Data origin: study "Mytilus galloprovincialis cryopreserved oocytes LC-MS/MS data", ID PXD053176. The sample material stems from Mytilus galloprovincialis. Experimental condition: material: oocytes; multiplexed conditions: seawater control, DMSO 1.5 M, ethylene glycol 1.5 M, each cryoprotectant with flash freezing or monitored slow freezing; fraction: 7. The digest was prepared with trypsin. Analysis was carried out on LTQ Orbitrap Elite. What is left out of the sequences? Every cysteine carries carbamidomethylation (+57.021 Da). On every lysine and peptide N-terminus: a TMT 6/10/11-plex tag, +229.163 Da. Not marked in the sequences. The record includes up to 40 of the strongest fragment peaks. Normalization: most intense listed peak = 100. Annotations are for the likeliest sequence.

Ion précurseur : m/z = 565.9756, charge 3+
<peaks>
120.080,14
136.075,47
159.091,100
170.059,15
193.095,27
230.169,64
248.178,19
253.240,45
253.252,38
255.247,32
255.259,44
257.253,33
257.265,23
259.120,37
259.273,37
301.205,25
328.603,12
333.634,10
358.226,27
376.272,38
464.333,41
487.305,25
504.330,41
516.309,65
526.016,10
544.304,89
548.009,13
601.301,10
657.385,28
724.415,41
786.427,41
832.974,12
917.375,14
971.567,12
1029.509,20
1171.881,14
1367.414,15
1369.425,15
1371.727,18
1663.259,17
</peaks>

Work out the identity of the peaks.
{"159.091": "immonium W", "544.304": "b3", "516.309": "a3", "230.169": "cleaved tag", "136.075": "immonium Y", "504.330": "y2", "724.415": "y4", "786.427": "b5", "376.272": "y1", "657.385": "b4", "358.226": "b2", "301.205": "b1", "487.305": "y2-NH3"}

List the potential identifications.
AGWIEWGYQK
Certainty: very strong, 99%

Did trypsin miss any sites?
Missed sites: 0.

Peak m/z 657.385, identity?
mz=657.385; ion=b4; description=the first 4 residues (AGWI), charge 1+